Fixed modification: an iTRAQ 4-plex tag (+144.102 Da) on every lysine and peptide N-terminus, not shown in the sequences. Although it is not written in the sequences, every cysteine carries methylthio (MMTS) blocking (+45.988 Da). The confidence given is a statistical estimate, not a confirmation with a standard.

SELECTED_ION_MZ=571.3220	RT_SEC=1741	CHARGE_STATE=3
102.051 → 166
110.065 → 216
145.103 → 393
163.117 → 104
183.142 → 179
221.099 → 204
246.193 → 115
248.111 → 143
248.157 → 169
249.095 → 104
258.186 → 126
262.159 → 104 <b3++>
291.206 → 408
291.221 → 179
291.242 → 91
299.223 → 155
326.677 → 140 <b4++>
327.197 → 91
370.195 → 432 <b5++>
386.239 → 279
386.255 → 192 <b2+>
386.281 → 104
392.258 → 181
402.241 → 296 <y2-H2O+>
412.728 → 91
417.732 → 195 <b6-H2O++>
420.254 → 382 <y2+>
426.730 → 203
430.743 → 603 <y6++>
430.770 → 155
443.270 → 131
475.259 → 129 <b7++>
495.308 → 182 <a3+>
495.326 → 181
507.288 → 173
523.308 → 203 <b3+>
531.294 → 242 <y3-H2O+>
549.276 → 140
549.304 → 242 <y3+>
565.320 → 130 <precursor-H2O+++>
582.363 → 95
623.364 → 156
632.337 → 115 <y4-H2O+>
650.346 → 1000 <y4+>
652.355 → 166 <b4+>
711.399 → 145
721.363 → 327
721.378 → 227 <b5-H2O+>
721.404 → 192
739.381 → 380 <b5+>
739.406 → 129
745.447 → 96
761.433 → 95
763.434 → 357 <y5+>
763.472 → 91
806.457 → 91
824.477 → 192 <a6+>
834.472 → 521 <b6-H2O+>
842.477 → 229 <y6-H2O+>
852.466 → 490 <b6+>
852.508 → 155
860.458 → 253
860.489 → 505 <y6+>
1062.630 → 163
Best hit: IQHESIPLTEEK
Assignment confidence: 99%
Modifications: only the fixed ones | Theoretical neutral mass: 1710.9396 Da | Precursor error: +2.7 ppm | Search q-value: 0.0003 | Order not fixed by the main ion series: I1-Q2, E11-K12

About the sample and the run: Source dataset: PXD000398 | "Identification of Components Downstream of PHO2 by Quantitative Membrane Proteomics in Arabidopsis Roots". Derived from Arabidopsis thaliana. The study searched for proteins downstream of the ubiquitin-conjugating enzyme PHO2 in Arabidopsis roots. It used iTRAQ-labelled quantitative membrane proteomics, comparing wild type and the pho2 mutant under two phosphate growth conditions, with SCX-fractionated replicate sets. Conditions of this sample: material: root; fraction: SCX fraction 48. Digest: trypsin. The mass spectrometer used for acquisition was TripleTOF 5600.